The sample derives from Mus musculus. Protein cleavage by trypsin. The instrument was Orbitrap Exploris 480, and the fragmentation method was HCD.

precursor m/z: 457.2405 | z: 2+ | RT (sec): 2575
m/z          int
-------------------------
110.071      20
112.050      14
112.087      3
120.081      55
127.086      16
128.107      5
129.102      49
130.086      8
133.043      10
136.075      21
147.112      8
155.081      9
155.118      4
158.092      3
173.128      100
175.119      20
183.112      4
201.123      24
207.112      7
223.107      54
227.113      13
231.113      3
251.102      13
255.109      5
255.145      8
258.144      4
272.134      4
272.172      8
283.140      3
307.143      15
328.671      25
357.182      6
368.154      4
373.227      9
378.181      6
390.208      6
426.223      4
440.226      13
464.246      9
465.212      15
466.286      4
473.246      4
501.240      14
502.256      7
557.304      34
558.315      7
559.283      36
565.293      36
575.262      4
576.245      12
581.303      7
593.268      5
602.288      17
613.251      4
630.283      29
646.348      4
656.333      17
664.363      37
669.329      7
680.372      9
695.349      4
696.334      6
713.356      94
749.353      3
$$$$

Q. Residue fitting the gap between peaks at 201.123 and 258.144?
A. A residue mass of 57.021, that of glycine (G), matches the observed gap of 57.021.

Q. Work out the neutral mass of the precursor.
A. The calculation (m/z − 1.00728) × 2 returns 912.466 Da.

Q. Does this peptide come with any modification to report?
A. The answer is no.

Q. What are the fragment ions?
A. a2 at 173.13 | y7 at 713.36 | y5 at 559.28 | y6++ at 328.67 | b2 at 201.12 | y1 at 175.12 | y6 at 656.33 | y2-NH3 at 255.15 | y2 at 272.17 | y4 at 502.26 | y7-NH3 at 696.33 | y7++ at 357.18 | y7-H2O at 695.35 | b3 at 258.14 | b2-H2O at 183.11 | immonium R-NH3 at 112.09 | y1-NH3 at 158.09

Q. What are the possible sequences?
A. TVGPGETPR
Confidence in the match: 99%
Looks chimeric with: DRTQEFQSAC[Carbamidomethyl]K (3+, m/z 457.21): y1 at 147.11 | b2 at 272.13 | y2 at 307.14 | y3 at 378.18 | y4 at 465.21 | b4 at 501.24 | y5 at 593.27 | b5 at 630.28